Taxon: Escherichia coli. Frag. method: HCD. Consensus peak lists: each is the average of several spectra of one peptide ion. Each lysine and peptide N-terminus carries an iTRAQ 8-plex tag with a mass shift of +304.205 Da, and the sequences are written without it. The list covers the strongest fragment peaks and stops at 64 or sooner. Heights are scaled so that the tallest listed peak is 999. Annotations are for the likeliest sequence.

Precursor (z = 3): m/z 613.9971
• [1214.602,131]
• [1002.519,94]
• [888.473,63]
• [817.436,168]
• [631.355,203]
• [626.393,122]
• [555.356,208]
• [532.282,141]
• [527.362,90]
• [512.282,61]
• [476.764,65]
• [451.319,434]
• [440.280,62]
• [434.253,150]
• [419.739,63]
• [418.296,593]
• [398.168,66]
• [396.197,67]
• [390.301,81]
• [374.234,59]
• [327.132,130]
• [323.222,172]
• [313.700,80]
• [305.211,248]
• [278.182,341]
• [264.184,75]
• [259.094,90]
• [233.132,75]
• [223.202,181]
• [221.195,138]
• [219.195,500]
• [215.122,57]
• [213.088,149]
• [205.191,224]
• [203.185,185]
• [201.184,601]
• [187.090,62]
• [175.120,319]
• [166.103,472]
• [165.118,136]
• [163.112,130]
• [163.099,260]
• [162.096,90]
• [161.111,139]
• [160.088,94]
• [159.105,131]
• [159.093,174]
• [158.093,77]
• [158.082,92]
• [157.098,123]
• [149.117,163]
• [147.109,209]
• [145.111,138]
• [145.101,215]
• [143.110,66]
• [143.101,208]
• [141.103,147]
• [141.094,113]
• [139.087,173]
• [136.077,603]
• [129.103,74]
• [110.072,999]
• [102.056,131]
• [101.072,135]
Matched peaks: 175.120 y1, 532.282 y4, 631.355 y5, 817.436 y6, 888.473 y7, 1002.519 y8, 1214.602 y10, 418.296 b1, 555.356 b2, 278.182 b2^2+, 626.393 b3, 313.700 b3^2+, 419.739 b5^2+, 476.764 b6^2+, 512.282 b7^2+, 158.093 y1-17, 390.301 a1, 527.362 a2, 327.132 int(PDN), 398.168 int(APDN), 101.072 imm(Q), 110.072 imm(H), 159.093 imm(W), 305.211 intact tag
First choice: LHAPDNAWVQQTR
Probability: 99%
Elemental formula: C74[13C]7H126N25[15N]O23; Bonds covered: 9 of 12; Protein's organism: Escherichia coli; Order not fixed by the main ion series: P4-D5, Q10-T12